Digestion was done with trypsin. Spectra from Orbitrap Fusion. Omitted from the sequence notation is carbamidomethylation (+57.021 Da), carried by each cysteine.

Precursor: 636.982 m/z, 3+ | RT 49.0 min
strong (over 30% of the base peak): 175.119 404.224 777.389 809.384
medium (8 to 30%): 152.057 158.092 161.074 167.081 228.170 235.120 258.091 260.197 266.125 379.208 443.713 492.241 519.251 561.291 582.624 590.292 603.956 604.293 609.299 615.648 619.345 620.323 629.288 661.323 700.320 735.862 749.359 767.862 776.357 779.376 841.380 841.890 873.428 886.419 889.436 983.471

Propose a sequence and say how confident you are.
VKM[+15.9949]NM[+15.9949]RLDLDAADTQR
Confidence: near certain, 99%
Not ruled out: none in contention

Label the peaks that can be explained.
mz,ion
158.092,y1-NH3
175.119,y1
228.170,b2
404.224,y3
519.251,y4
590.292,y5
603.956,y15+++
604.293,y15+++ isotope
615.648,parent-CH4SO+++
661.323,y6
735.862,y13-CH4SO++
767.862,y13++
776.357,y7
809.384,y14-CH4SO++
841.380,y14++
889.436,y8